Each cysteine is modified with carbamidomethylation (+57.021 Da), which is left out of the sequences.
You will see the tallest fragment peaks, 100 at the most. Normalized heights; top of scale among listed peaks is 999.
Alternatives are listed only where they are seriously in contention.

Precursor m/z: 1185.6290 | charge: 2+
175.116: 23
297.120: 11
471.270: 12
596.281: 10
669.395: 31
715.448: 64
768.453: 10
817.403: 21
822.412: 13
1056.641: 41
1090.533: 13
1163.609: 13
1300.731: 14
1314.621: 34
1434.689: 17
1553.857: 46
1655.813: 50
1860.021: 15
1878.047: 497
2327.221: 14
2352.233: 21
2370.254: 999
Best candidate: MFVDPARPGVEDLIDSIIAGVR
Confidence: 90%
Modifications: none | Precursor mass error: +0.9 ppm | Share of listed intensity explained: 91% | Bonds covered: 5 of 21 | Protein: GMP reductase (guaB3, A0ABY3ZAC7) | Position in protein: 419-440 | Taxon: Streptomyces rimosus
Interpreted peaks:
| m/z | ion |
|---|---|
| 175.116 | y_1 |
| 715.448 | y_7 |
| 817.403 | b_7 |
| 1056.641 | y_10 |
| 1314.621 | b_12 |
| 1553.857 | y_15 |
| 1655.813 | b_15 |
| 1860.021 | y_18-H2O |
| 1878.047 | y_18 |
| 2370.254 | p |

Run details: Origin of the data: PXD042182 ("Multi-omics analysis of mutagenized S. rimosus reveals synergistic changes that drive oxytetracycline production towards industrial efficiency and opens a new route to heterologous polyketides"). Origin (species): Streptomyces rimosus subsp. rimosus. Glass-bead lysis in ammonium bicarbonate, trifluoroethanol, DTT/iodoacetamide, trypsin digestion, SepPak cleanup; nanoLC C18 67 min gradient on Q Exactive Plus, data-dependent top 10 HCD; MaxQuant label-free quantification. Sample details: material: cells. Proteolytic enzyme: trypsin. The peak lists were processed by MaxQuant, which moves fragments of known charge to their 1+ m/z.